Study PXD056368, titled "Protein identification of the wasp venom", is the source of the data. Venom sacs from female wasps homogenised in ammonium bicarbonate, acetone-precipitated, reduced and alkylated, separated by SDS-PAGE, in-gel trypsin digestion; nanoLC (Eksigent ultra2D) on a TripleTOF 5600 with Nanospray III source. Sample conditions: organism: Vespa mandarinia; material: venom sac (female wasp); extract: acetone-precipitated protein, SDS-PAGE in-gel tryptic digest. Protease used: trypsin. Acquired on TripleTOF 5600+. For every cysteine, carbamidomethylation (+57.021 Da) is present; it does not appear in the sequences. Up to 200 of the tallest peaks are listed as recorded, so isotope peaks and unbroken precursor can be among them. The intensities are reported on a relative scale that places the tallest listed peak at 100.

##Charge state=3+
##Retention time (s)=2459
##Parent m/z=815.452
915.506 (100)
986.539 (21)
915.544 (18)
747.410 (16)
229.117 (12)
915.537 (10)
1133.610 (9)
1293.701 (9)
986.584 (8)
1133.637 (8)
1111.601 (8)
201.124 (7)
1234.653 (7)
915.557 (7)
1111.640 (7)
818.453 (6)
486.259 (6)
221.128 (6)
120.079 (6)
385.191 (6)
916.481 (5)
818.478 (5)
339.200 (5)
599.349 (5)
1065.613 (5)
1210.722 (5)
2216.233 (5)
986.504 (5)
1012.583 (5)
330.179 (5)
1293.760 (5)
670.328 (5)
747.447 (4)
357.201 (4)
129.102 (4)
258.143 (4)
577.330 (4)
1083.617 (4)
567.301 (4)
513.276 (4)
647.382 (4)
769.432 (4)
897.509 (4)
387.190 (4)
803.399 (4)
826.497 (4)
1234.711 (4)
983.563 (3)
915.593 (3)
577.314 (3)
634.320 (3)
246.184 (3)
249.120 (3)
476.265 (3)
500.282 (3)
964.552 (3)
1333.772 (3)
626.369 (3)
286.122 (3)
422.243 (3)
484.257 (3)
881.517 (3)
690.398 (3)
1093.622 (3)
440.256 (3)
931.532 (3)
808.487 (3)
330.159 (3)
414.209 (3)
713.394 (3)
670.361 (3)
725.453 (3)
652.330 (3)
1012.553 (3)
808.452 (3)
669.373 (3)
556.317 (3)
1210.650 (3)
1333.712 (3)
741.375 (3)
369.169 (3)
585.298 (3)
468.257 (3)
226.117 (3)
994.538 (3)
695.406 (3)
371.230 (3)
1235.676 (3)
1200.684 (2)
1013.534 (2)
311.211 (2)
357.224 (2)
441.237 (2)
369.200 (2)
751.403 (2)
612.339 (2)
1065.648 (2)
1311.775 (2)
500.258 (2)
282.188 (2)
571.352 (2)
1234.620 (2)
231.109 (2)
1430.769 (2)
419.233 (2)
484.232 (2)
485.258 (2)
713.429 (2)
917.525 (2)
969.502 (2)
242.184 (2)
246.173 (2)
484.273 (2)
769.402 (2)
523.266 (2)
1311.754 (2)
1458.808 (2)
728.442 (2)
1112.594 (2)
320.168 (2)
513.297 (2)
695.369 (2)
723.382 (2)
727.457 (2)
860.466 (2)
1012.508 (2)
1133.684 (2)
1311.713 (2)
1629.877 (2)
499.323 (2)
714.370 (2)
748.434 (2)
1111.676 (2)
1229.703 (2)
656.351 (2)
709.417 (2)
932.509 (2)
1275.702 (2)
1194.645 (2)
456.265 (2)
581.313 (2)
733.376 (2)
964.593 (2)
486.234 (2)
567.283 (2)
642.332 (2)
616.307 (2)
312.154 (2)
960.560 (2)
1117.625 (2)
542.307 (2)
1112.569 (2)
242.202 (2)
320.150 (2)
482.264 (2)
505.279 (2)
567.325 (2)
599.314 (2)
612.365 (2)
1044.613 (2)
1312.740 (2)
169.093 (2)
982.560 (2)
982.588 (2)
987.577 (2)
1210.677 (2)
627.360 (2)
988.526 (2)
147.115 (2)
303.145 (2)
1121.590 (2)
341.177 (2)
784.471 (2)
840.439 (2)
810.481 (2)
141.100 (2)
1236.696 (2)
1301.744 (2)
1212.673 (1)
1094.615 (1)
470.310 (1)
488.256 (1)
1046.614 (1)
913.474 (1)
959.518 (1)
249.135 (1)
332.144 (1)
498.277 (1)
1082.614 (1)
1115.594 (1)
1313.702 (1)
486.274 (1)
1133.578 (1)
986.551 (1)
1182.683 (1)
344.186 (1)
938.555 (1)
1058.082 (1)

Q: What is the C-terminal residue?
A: K, lysine.

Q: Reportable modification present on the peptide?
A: No reportable modification.

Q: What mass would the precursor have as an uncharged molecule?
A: It comes to 2443.334 Da, via (m/z − 1.00728) × 3.

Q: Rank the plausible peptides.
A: VETGVLKPGMVVTFAPAGLTTEVK
Probability: 99%

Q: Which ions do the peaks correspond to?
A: y9 915.506, y10 986.539, y7 747.410, b2 229.117, y11 1133.610, b13-H2O 1293.701, b11 1111.601, a2 201.124, y12 1234.653, y8 818.453, b5 486.259, internal-TF-CO 221.128, Imm-F 120.079, internal-PAGL 339.200, b6 599.349, y22 2216.233, y1-H2O 129.102, internal-TGV 258.143, a11 1083.617, y11++ 567.301, y9-H2O 897.509, b4 387.190, y5 577.314, y2 246.184, internal-TF 249.120, y4 476.265, internal-PGM 286.122, internal-PGMVV 484.257, b9 881.517, y6 690.398, b11-H2O 1093.622, b3 330.159, b10 1012.553, b11++ 556.317, y13 1333.712, b4-H2O 369.169, internal-PGMVVT 585.298, internal-PAG 226.117, b10-H2O 994.538, internal-TF-H2O 231.109, internal-PGMVV isotope 485.258, y10-NH3 969.502, internal-LK 242.184, b14 1458.808, b13 1311.713, b7-H2O 709.417, b6-H2O 581.313, b3-H2O 312.154, b12 1210.677, b17-H2O++ 840.439, b11-H2O isotope 1094.615, internal-TTE 332.144, y11-H2O 1115.594, a12 1182.683, y21++ 1058.082

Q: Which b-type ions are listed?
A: b2, b3, b4, b5, b6, b9, b10, b11, b12, b13 and b14.

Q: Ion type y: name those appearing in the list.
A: y2, y4, y5, y6, y7, y8, y9, y10, y11, y12, y13, y21 and y22.

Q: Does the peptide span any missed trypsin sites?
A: Missed sites: 0.